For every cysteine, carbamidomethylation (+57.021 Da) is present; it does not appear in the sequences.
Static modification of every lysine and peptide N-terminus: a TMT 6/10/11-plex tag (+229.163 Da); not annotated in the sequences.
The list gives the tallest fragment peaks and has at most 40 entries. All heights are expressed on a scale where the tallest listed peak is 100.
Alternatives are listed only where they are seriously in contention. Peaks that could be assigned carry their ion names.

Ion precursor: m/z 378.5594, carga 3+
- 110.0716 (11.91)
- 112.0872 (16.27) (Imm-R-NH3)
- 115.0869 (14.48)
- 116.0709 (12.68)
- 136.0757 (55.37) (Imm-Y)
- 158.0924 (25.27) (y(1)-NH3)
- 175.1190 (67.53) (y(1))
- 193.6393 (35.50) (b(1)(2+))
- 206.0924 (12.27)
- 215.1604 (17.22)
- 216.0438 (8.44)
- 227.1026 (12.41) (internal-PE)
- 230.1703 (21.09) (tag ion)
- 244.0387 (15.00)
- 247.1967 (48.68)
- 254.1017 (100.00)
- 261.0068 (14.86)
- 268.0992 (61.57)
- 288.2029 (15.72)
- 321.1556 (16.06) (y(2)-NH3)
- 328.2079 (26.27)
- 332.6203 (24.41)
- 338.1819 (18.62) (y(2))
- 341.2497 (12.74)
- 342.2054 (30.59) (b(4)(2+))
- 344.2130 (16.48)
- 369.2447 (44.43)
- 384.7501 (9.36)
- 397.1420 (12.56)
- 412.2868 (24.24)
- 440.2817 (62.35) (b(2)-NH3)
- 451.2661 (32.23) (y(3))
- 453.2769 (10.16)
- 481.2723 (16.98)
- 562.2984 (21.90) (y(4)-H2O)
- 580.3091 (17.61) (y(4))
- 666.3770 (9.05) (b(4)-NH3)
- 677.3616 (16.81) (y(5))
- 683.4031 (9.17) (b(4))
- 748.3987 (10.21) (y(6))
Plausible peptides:
1. RAPELYR (very high, 99%)
Mods: only the fixed ones | Elemental formula: C48[13C]4H85N14[15N]O13 | Calculated monoisotopic mass: 1132.6556 Da | Precursor error: +0.7 ppm | Explained intensity: 47% | Backbone bonds with an ion: 6 of 6 | Source protein: Guanine nucleotide-exchange factor SEC12 (PREB, Q9HCU5) | Position in protein: 5-11 | Protein's organism: Homo sapiens | Observed mass: 1132.656 Da | Residues whose order the peaks leave open: none

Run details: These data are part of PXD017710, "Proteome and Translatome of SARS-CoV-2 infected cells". Sample species: Homo sapiens. Recorded for this sample: run type: fraction series; material: cells; fraction: 3. The protease here was trypsin. Mass spectrometer Q Exactive HF, fragmentation HCD.